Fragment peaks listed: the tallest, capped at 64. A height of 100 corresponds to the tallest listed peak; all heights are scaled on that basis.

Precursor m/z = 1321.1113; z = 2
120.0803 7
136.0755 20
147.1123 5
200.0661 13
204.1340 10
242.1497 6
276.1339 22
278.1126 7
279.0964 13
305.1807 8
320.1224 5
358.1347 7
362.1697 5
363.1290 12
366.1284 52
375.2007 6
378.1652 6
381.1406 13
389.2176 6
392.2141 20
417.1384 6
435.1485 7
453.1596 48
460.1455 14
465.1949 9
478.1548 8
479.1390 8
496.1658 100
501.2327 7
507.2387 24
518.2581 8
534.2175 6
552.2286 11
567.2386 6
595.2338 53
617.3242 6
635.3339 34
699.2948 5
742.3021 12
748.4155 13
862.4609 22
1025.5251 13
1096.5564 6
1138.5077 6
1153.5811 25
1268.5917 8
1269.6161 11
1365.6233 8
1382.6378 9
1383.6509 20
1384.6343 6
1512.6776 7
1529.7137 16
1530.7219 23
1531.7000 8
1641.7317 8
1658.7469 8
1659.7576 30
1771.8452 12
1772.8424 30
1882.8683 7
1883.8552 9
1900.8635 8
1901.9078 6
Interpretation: (carb)-SSYDVFQLEFNDGAYNIKDSTGK
ID confidence: 99%
PTMs: carbamylation on the N-terminus | Error: +3.8 ppm | Matched intensity: 72% | Source protein: Fascin (FSCN1, Q16658) | Taxon: Homo sapiens | Order not shown by the fragments: S1-Y3, N11-D12
Labelled peaks: 147.1123 (y1), 204.1340 (y2), 305.1807 (y3), 392.2141 (y4), 507.2387 (y5), 635.3339 (y6), 748.4155 (y7), 862.4609 (y8), 1025.5251 (y9), 1096.5564 (y10), 1153.5811 (y11), 1382.6378 (y13), 1529.7137 (y14), 1658.7469 (y15), 1771.8452 (y16), 381.1406 (b3), 496.1658 (b4), 595.2338 (b5), 742.3021 (b6), 617.3242 (y6-H2O), 1365.6233 (y13-NH3), 1512.6776 (y14-NH3), 1641.7317 (y15-NH3), 1882.8683 (y17-NH3), 200.0661 (b2-H2O), 363.1290 (b3-H2O), 478.1548 (b4-H2O), 567.2386 (a5), 242.1497 (QL internal), 276.1339 (FQ internal), 278.1126 (YN internal), 279.0964 (YD internal), 358.1347 (NDGA internal), 362.1697 (DVF internal), 366.1284 (SYD internal), 375.2007 (VFQ internal), 378.1652 (YDV internal), 389.2176 (FQL internal), 465.1949 (SYDV internal), 518.2581 (FQLE internal), 120.0803 (imm. F), 136.0755 (imm. Y), 1530.7219 (y14 13C)

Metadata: organism=Homo sapiens. The sample: clinical group: histologically normal; time: fetal; material: testis; extract: basic reversed-phase peptide fractionation; method: basic reversed-phase fractionation, LTQ Orbitrap Elite; fraction: 07. Protein digestion was performed with trypsin. Peptide fragmentation: HCD.